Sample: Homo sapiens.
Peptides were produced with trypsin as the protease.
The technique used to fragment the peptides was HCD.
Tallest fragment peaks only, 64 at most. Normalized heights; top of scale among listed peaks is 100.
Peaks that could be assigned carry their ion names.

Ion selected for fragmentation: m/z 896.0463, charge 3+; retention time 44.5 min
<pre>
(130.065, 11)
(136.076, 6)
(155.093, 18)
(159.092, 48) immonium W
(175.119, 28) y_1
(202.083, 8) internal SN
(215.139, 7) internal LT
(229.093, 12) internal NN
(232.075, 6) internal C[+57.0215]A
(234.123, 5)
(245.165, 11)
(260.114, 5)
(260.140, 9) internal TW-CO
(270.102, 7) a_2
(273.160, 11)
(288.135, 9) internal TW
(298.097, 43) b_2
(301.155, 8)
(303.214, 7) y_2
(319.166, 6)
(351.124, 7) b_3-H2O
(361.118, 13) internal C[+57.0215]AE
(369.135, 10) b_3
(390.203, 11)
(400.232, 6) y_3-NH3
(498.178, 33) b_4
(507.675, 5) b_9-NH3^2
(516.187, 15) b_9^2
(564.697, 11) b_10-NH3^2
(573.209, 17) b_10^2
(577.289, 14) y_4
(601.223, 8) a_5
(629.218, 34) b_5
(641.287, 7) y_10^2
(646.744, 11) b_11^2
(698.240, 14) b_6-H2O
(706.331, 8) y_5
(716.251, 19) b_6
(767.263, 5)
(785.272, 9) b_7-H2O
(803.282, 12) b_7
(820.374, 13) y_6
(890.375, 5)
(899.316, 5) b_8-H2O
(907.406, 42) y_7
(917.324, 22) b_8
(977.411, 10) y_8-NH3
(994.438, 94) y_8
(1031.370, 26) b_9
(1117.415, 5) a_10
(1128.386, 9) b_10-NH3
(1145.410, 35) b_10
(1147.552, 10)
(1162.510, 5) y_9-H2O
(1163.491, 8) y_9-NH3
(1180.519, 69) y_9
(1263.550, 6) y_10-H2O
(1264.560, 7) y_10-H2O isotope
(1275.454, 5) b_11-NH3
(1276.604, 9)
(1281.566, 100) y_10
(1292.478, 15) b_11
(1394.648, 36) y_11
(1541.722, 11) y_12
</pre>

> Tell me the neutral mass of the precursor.
Evaluating 3 × (m/z − 1.00728) gives 2685.117 Da.

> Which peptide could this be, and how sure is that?
HC[+57.0215]AEMSSNNNFLTWSSNEC[+57.0215]NKR (firm)

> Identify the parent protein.
Regenerating islet-derived protein 4 (REG4, Q9BYZ8), residues 128 to 149.

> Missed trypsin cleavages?
1 missed, following K21.

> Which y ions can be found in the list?
y1, y2, y4, y5, y6, y7, y8, y9, y10, y11 and y12.